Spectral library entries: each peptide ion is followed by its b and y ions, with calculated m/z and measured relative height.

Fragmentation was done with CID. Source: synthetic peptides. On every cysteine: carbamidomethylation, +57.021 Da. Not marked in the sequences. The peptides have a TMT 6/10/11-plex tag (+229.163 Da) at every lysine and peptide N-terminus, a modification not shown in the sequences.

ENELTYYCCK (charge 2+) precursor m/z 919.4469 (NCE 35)
359.213  187 b(1)
376.276  146 y(1)
473.256  281 b(2)
536.306  427 y(2)
602.298  999 b(3)
696.337  739 y(3)
715.382  666 b(4)
816.430  677 b(5)
859.400  884 y(4)
979.493  458 b(6)
1022.464  780 y(5)
1123.511  968 y(6)
1142.557  395 b(7)
1236.595  593 y(7)
1302.587  187 b(8)
1365.638  125 y(8)
1462.618  73 b(9)
1479.681  302 y(9)

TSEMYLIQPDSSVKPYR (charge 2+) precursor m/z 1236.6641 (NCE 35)
418.250  20 b(2)
435.235  60 y(3)
547.292  120 b(3)
678.333  140 b(4)
792.493  80 y(4)
841.396  320 b(5)
891.561  50 y(5)
954.480  579 b(6)
963.521  30 y(14)^2
978.593  30 y(6)
1065.625  999 y(7)
1067.564  599 b(7)
1068.077  200 b(15)^2
1071.559  20 y(16)^2
1149.608  40 b(16)^2
1180.652  90 y(8)
1195.623  569 b(8)
1277.705  649 y(9)
1405.764  280 y(10)
1407.703  280 b(10)
1494.735  10 b(11)
1518.848  220 y(11)
1631.932  120 y(12)
1794.995  80 y(13)
1926.036  30 y(14)

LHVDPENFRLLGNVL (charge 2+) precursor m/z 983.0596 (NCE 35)
343.254  50 b(1)
480.313  90 b(2)
579.382  70 b(3)
669.362  10 b(9)^2
693.872  40 y(12)^2
694.409  769 b(4)
725.904  10 b(10)^2
782.446  40 b(11)^2
784.504  20 y(7)
810.957  20 b(12)^2
811.936  30 y(14)^2
867.978  70 b(13)^2
917.512  100 b(14)^2
920.504  40 b(6)
931.572  20 y(8)
1034.547  10 b(7)
1045.615  60 y(9)
1181.615  10 b(8)
1271.711  999 y(11)
1386.738  80 y(12)
1485.806  30 y(13)
1622.865  60 y(14)

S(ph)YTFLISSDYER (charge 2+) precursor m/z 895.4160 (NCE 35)
304.162  10 y(2)
397.169  190 b(1)
467.225  999 y(3)
491.746  20 y(8)^2
560.232  30 b(2)
565.280  30 y(9)^2
582.252  120 y(4)
615.804  10 y(10)^2
661.280  20 b(3)
669.284  180 y(5)
756.316  969 y(6)
808.348  140 b(4)
869.400  629 y(7)
921.432  350 b(5)
982.484  460 y(8)
1034.516  529 b(6)
1121.548  30 b(7)
1129.552  440 y(9)
1208.580  40 b(8)
1230.600  260 y(10)
1323.607  440 b(9)
1393.663  440 y(11)
1486.670  40 b(10)
1615.713  110 b(11)

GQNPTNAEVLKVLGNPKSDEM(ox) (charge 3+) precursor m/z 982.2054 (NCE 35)
529.293  250 b(3)
805.967  749 b(11)^2
841.437  250 b(6)
846.474  250 y(11)^2
855.501  916 b(12)^2
903.016  83 y(12)^2
912.474  999 b(7)
940.554  666 b(14)^2
951.465  250 y(6)
952.550  167 y(13)^2
997.575  749 b(15)^2
1041.516  167 b(8)
1065.508  83 y(7)
1122.530  250 y(8)
1140.585  83 b(9)
1208.661  167 y(18)^2
1235.614  167 y(9)
1253.669  83 b(10)

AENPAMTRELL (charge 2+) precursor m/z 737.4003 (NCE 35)
245.186  20 y(2)
301.207  210 b(1)
430.250  569 b(2)
465.758  10 y(8)^2
530.330  70 y(4)
544.293  829 b(3)
550.790  609 b(8)^2
587.300  10 y(10)^2
615.311  679 b(9)^2
631.377  150 y(5)
641.346  70 b(4)
671.853  659 b(10)^2
712.383  529 b(5)
762.418  120 y(6)
833.455  70 y(7)
843.423  589 b(6)
930.508  999 y(8)
944.471  150 b(7)
1044.551  739 y(9)
1173.593  330 y(10)

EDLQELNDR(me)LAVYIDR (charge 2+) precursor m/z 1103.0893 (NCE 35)
359.213  30 b(1)
474.240  170 b(2)
510.303  40 y(8)^2
566.293  20 y(4)
587.324  40 b(3)
665.362  20 y(5)
681.380  30 y(11)^2
715.382  80 b(4)
736.399  40 y(6)
745.902  10 y(12)^2
770.912  10 b(11)^2
809.931  20 y(13)^2
820.446  80 b(12)^2
844.425  170 b(5)
849.483  50 y(7)
866.473  999 y(14)^2
901.978  80 b(13)^2
923.987  330 y(15)^2
957.509  70 b(6)
958.520  60 b(14)^2
1016.033  509 b(15)^2
1019.600  150 y(8)
1071.552  240 b(7)
1186.579  529 b(8)
1356.696  20 b(9)
1361.754  20 y(11)
1469.780  20 b(10)
1540.817  20 b(11)
1639.885  30 b(12)
1731.939  10 y(14)
1802.949  10 b(13)